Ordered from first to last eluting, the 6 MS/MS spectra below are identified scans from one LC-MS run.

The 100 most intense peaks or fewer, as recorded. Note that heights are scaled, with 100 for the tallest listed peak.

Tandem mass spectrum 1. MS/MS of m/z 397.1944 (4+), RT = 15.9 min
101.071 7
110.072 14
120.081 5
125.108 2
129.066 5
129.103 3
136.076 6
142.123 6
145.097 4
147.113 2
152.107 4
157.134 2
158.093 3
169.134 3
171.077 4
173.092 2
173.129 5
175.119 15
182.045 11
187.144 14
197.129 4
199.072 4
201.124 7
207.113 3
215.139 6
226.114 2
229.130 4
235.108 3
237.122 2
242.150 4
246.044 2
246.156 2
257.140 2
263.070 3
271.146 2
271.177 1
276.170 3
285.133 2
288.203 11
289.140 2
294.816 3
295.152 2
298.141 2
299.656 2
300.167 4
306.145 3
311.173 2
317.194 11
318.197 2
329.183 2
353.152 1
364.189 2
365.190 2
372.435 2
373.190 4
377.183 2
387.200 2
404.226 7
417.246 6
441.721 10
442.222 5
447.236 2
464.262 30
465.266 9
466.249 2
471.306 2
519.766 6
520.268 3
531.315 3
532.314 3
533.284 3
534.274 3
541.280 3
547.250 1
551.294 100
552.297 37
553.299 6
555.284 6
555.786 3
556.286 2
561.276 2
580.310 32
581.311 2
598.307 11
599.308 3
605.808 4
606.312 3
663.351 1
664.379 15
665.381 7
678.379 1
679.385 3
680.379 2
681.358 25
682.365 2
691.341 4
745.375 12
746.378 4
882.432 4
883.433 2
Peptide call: DM[Oxidation]LTAGVHFGHQTR - confident, 99%
Share of listed intensity explained: 26%; Neutral mass: 1584.748 Da
Peak labels: 175.119 [y1+]; 276.170 [y2+]; 404.226 [y3+]; 541.280 [y4+]; 271.146 [y4++]; 598.307 [y5+]; 299.656 [y5++]; 745.375 [y6+]; 373.190 [y6++]; 882.432 [y7+]; 441.721 [y7++]; 294.816 [y7+++]; 519.766 [y9++]; 555.284 [y10++]; 605.808 [y11++]; 263.070 [b2+]; 158.093 [y1-NH3+]; 387.200 [y3-NH3+]; 364.189 [y6-H2O++]; 199.072 [b2-CH4SO+]; 101.071 [immonium Q]; 110.072 [immonium H]; 120.081 [immonium F]; 295.152 [y7+++ 13C]; 442.222 [y7++ 13C]; 520.268 [y9++ 13C]; 555.786 [y10++ 13C]; 556.286 [y10++ 13C2]; 599.308 [y5+ 13C]; 606.312 [y11++ 13C]; 746.378 [y6+ 13C]; 883.433 [y7+ 13C]
Further peaks fit a co-eluting peptide: GAISFAAR, charge 2, m/z 396.72; its peaks: 129.066 [b2+]; 242.150 [b3+]; 246.156 [y2+]; 317.194 [y3+]; 329.183 [b4+]; 464.262 [y4+]; 551.294 [y5+]; 664.379 [y6+]

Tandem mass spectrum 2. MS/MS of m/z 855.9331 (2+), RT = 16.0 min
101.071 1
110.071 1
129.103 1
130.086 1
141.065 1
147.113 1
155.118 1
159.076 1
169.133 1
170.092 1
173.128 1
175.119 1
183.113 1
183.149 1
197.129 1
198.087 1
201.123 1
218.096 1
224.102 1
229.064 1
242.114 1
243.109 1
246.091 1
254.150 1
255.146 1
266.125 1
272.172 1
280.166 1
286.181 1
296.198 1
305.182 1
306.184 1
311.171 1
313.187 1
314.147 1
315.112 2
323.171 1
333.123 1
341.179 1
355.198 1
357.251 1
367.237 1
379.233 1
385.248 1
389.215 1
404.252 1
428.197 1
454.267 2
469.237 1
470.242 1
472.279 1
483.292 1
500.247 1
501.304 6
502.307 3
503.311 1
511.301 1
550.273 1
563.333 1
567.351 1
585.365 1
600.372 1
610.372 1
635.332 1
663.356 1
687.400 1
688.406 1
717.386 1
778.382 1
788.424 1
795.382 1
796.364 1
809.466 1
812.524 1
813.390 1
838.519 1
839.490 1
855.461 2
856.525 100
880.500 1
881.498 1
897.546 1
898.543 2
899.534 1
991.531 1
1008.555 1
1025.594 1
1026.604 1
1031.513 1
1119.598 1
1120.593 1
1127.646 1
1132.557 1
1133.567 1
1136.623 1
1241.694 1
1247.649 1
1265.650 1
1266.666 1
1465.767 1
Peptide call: NMSIEQQAAQVHQVK - confident, 99%
Share of listed intensity explained: 9%; Neutral mass: 1709.852 Da
Peak labels: 147.113 [y1+]; 511.301 [y4+]; 610.372 [y5+]; 809.466 [y7+]; 880.500 [y8+]; 1008.555 [y9+]; 1136.623 [y10+]; 1265.650 [y11+]; 1465.767 [y13+]; 246.091 [b2+]; 333.123 [b3+]; 129.103 [y1-H2O+]; 130.086 [y1-NH3+]; 991.531 [y9-NH3+]; 1119.598 [y10-NH3+]; 1247.649 [y11-H2O+]; 229.064 [b2-NH3+]; 315.112 [b3-H2O+]; 428.197 [b4-H2O+]; 218.096 [a2+]; 101.071 [immonium Q]; 110.071 [immonium H]; 881.498 [y8+ 13C]; 1120.593 [y10-NH3+ 13C]

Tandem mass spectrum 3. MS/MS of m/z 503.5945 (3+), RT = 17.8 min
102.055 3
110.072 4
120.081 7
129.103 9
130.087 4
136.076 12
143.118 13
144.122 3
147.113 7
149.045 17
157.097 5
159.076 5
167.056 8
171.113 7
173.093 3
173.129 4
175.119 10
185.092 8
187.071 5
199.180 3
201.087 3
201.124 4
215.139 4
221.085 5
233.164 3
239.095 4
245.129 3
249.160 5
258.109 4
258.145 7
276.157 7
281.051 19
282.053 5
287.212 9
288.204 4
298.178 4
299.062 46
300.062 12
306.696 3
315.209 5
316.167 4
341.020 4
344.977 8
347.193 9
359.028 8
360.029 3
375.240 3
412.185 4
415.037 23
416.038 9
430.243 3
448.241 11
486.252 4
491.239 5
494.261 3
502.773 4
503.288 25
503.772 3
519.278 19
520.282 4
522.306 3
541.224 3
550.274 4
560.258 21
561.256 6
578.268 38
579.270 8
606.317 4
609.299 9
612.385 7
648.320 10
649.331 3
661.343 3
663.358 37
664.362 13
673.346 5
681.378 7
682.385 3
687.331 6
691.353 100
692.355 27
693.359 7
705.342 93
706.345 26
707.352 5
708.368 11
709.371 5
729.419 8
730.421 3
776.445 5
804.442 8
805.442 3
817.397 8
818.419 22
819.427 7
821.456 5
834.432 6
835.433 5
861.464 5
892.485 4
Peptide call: RNYGSLIGEATAEK - confident, 99%
Share of listed intensity explained: 60%; Neutral mass: 1507.762 Da
Peak labels: 147.113 [y1+]; 276.157 [y2+]; 347.193 [y3+]; 448.241 [y4+]; 519.278 [y5+]; 648.320 [y6+]; 705.342 [y7+]; 818.419 [y8+]; 491.239 [b4+]; 578.268 [b5+]; 691.353 [b6+]; 804.442 [b7+]; 861.464 [b8+]; 129.103 [y1-H2O+]; 130.087 [y1-NH3+]; 258.145 [y2-H2O+]; 687.331 [y7-H2O+]; 560.258 [b5-H2O+]; 673.346 [b6-H2O+]; 550.274 [a5+]; 663.358 [a6+]; 776.445 [a7+]; 143.118 [internal IG-CO]; 159.076 [internal GE-CO]; 171.113 [internal IG]; 173.093 [internal AT]; 173.129 [internal SL-CO]; 187.071 [internal GE]; 201.087 [internal EA]; 201.124 [internal SL]; 258.109 [internal GEA]; 102.055 [immonium E]; 136.076 [immonium Y]; 144.122 [internal IG-CO 13C]; 520.282 [y5+ 13C]; 561.256 [b5-H2O+ 13C]; 579.270 [b5+ 13C]; 664.362 [a6+ 13C]; 692.355 [b6+ 13C]; 693.359 [b6+ 13C2]; 706.345 [y7+ 13C]; 707.352 [y7+ 13C2]; 805.442 [b7+ 13C]; 819.427 [y8+ 13C]

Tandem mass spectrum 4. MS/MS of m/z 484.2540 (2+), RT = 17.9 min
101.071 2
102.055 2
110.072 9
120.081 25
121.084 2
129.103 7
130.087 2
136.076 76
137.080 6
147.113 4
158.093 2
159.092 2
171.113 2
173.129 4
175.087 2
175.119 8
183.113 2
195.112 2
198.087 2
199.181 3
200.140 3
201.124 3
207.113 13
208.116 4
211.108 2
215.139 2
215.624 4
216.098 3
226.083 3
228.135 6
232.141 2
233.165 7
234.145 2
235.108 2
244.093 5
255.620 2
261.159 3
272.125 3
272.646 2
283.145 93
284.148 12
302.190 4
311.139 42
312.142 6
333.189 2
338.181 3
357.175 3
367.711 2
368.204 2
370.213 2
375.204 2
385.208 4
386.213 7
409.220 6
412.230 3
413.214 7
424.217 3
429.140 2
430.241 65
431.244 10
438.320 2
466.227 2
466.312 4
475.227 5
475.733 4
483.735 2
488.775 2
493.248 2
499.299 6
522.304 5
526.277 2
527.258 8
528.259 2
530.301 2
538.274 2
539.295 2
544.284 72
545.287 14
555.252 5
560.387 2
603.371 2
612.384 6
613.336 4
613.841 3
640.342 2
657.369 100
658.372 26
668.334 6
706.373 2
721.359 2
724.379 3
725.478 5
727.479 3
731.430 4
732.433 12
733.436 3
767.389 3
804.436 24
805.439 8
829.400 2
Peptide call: YFINPTGR - confident, 99%
Share of listed intensity explained: 75%; Neutral mass: 966.493 Da
Peak labels: 175.119 [y1+]; 232.141 [y2+]; 333.189 [y3+]; 430.241 [y4+]; 215.624 [y4++]; 544.284 [y5+]; 272.646 [y5++]; 657.369 [y6+]; 804.436 [y7+]; 311.139 [b2+]; 158.093 [y1-NH3+]; 412.230 [y4-H2O+]; 413.214 [y4-NH3+]; 207.113 [y4-NH3++]; 526.277 [y5-H2O+]; 527.258 [y5-NH3+]; 640.342 [y6-NH3+]; 283.145 [a2+]; 200.140 [internal IN-CO]; 228.135 [internal IN]; 233.165 [internal FI-CO]; 261.159 [internal FI]; 375.204 [internal FIN]; 120.081 [immonium F]; 136.076 [immonium Y]; 121.084 [immonium F 13C]; 137.080 [immonium Y 13C]; 284.148 [a2+ 13C]; 312.142 [b2+ 13C]; 431.244 [y4+ 13C]; 528.259 [y5-NH3+ 13C]; 545.287 [y5+ 13C]; 658.372 [y6+ 13C]; 805.439 [y7+ 13C]

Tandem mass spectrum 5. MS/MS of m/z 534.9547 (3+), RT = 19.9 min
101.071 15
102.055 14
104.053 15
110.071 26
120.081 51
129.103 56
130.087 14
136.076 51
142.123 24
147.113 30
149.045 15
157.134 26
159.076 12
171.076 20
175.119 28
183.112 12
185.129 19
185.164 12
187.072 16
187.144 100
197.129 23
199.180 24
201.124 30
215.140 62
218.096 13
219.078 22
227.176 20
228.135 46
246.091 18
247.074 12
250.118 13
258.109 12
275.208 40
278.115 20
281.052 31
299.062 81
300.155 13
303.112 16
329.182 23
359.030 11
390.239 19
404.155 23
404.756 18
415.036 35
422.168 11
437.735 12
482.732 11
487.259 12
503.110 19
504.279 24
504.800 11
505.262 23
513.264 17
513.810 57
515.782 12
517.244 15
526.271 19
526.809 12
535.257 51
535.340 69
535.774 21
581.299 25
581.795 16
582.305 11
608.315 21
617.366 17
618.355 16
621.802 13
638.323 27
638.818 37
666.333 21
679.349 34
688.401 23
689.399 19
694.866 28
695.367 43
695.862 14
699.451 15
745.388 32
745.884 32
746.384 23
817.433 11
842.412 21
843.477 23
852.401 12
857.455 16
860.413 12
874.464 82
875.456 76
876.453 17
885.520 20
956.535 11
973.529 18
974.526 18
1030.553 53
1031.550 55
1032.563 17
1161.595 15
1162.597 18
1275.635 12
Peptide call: ITLNMGVGEAINDKK - confident, 99%
Share of listed intensity explained: 42%; Neutral mass: 1601.842 Da
Peak labels: 147.113 [y1+]; 275.208 [y2+]; 390.239 [y3+]; 504.279 [y4+]; 617.366 [y5+]; 688.401 [y6+]; 874.464 [y8+]; 437.735 [y8++]; 973.529 [y9+]; 1030.553 [y10+]; 515.782 [y10++]; 1161.595 [y11+]; 581.299 [y11++]; 1275.635 [y12+]; 638.323 [y12++]; 694.866 [y13++]; 745.388 [y14++]; 215.140 [b2+]; 129.103 [y1-H2O+]; 130.087 [y1-NH3+]; 197.129 [b2-H2O+]; 187.144 [a2+]; 258.109 [internal GEA]; 303.112 [internal NMG]; 329.182 [internal TLN]; 102.055 [immonium E]; 104.053 [immonium M]; 581.795 [y11++ 13C]; 638.818 [y12++ 13C]; 689.399 [y6+ 13C]; 695.367 [y13++ 13C]; 695.862 [y13++ 13C2]; 745.884 [y14++ 13C]; 746.384 [y14++ 13C2]; 974.526 [y9+ 13C]; 1031.550 [y10+ 13C]; 1162.597 [y11+ 13C]

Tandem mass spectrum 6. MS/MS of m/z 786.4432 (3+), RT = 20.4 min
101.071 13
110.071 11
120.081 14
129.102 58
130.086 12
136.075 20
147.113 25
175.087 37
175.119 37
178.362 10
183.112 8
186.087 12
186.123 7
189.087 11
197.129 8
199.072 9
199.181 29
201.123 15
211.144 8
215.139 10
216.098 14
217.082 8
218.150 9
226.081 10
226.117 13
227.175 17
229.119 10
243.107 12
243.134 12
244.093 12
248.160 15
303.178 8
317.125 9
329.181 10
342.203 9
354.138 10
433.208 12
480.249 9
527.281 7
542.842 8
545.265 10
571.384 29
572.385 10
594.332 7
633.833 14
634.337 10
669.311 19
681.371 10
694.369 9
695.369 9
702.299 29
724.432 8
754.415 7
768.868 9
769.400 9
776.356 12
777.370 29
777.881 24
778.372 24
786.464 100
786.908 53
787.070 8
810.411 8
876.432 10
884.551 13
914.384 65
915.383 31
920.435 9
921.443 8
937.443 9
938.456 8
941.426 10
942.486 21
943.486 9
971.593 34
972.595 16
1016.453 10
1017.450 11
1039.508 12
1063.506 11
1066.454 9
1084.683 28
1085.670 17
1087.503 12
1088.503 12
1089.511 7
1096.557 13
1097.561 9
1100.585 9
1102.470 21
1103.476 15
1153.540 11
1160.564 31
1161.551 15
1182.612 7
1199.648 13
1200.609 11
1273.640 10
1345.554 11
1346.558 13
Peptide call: KLLENAASDM[Oxidation]AIISGQKPLITK - probable, 90%
Share of listed intensity explained: 22%; Neutral mass: 2356.308 Da
Peak labels: 147.113 [y1+]; 248.160 [y2+]; 571.384 [y5+]; 884.551 [y8+]; 971.593 [y9+]; 1084.683 [y10+]; 542.842 [y10++]; 942.486 [b9+]; 545.265 [b10++]; 1160.564 [b11+]; 1273.640 [b12+]; 129.102 [y1-H2O+]; 130.086 [y1-NH3+]; 101.071 [immonium Q]; 572.385 [y5+ 13C]; 943.486 [b9+ 13C]; 972.595 [y9+ 13C]

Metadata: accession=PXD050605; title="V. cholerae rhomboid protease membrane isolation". The sample derives from Vibrio cholerae O1 biovar El Tor str. N16961. Recorded for this sample: strain: N16961; material: membrane fraction; fraction: gel band 10. The peptides come from proteins digested with trypsin. The data come from Orbitrap Fusion Lumos.